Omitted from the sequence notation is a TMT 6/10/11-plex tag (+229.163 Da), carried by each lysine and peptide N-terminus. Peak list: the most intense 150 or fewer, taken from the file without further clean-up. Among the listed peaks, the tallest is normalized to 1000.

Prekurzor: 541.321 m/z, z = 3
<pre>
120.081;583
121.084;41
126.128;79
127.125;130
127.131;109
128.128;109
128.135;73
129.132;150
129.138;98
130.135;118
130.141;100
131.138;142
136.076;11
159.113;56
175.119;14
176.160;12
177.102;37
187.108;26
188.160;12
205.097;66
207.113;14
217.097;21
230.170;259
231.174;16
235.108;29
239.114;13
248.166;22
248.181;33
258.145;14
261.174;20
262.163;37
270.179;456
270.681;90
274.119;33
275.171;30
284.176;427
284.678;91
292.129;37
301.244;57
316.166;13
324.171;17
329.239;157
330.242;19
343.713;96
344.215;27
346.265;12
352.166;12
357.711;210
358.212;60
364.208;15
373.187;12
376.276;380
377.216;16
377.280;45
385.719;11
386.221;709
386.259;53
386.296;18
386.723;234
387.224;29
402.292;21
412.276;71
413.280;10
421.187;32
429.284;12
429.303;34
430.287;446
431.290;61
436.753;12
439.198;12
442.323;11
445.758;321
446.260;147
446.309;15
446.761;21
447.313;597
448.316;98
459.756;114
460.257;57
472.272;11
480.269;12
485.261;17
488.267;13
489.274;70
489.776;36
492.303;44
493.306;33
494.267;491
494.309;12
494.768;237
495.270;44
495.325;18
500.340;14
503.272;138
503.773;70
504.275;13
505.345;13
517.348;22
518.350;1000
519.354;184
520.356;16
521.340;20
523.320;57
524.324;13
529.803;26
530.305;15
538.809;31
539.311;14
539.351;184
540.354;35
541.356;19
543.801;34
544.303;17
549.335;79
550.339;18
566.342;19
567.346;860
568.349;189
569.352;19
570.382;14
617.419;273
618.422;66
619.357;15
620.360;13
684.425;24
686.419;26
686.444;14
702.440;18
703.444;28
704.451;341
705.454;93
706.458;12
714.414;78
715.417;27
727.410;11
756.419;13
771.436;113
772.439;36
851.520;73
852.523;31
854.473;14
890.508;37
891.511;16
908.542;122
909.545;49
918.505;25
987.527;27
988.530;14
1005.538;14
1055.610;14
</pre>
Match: VTHFGFSVAAK - 0.99
Modified residues: only the fixed ones
Elemental formula: C71[13C]8H122N16[15N]2O18
Calculated monoisotopic mass: 1620.9394 Da
Intensity explained: 84%
Cleavages seen: 10 of 10
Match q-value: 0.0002
Source protein: Complex I intermediate-associated protein 30, mitochondrial (NdufAF1, Q9VAI1)
Position in protein: 246-256
Protein's organism: Drosophila melanogaster
Observed mass: 1620.941 Da
Residues whose order the peaks leave open: none
Annotation:
120.08	F immonium
121.08	F immonium iso1
126.13	reporter
127.13	reporter
127.13	reporter
128.13	reporter
128.14	reporter
129.13	reporter
129.14	reporter
130.14	reporter
130.14	reporter
131.14	reporter
159.11	internal SV-CO
177.10	internal FG-CO
187.11	internal SV
205.10	internal FG
207.11	internal FS-CO
217.10	internal FS-H2O
230.17	intact tag
231.17	intact tag iso1
235.11	internal FS
239.11	internal TH
258.15	internal SVA
274.12	internal GFS-H2O
275.17	b3-H2O++
284.18	b3++
284.68	b3++ iso1
292.13	internal GFS
301.24	a1
329.24	b1
330.24	b1 iso1
352.17	internal FGF
357.71	b4++
358.21	b4++ iso1
376.28	y1
377.22	b5-H2O++
377.28	y1 iso1
386.22	b5++
386.72	b5++ iso1
387.22	b5++ iso2
402.29	a2
412.28	b2-H2O
413.28	b2-H2O iso1
429.30	y2-H2O
430.29	b2
431.29	b2 iso1
439.20	internal FGFS
447.31	y2
448.32	y2 iso1
459.76	b6++
460.26	b6++ iso1
494.27	b7-H2O++
494.77	b7-H2O++ iso1
495.27	b7-H2O++ iso2
500.34	y3-H2O
503.27	b7++
503.77	b7++ iso1
504.28	b7++ iso2
518.35	y3
519.35	y3 iso1
520.36	y3 iso2
539.35	a3
540.35	a3 iso1
541.36	a3 iso2
543.80	b8-H2O++
544.30	b8-H2O++ iso1
549.34	b3-H2O
550.34	b3-H2O iso1
567.35	b3
568.35	b3 iso1
569.35	b3 iso2
617.42	y4
618.42	y4 iso1
686.42	a4
686.44	y5-H2O
704.45	y5
705.45	y5 iso1
706.46	y5 iso2
714.41	b4
715.42	b4 iso1
771.44	b5
772.44	b5 iso1
851.52	y6
852.52	y6 iso1
890.51	a6
891.51	a6 iso1
908.54	y7
909.55	y7 iso1
918.51	b6
987.53	b7-H2O
988.53	b7-H2O iso1
1005.54	b7
1055.61	y8

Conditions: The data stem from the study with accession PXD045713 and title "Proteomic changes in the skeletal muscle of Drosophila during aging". The sample was taken from Drosophila melanogaster. Sample conditions: run type: fraction series; strain: w1118; material: thorax (skeletal muscle), male; mixed conditions: age 1 week and 8 weeks; fraction: 14. Enzymatic digestion was performed using trypsin. For these measurements the instrument was Orbitrap Fusion and fragmentation was done by HCD.